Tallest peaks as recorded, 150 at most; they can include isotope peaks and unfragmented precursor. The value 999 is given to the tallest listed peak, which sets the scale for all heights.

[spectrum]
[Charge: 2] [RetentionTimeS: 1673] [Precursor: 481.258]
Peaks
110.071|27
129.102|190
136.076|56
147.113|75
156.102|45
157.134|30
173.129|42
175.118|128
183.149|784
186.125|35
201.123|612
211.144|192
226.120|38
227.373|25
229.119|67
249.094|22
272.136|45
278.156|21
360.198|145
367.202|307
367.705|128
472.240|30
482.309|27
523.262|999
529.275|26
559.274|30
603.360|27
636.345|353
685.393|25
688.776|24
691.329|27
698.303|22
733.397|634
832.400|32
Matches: {"EVPIYANR": 0.99}
Modifications: none
Monoisotopic mass: 960.5029 Da
Cleavages seen: 5 of 7
Species: Homo sapiens
Order not fixed by the main ion series: E1-V2, A6-N7
Identified fragments:
ion	m/z
y4	523.262
internal PI-CO	183.149
y6	733.397
a2	201.123
y5	636.345
y6++	367.202
internal PI	211.144
y3	360.198
y1	175.118
y6++ iso1	367.705
b2	229.119
immonium Y	136.076
y2-NH3	272.136

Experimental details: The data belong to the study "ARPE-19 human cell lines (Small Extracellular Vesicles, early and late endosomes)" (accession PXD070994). Sample origin: Homo sapiens. The sample: strain: ARPE-19; material: late endosomes; genotype: wild type. Enzyme used for proteolysis: trypsin. Acquisition instrument: Q Exactive HF.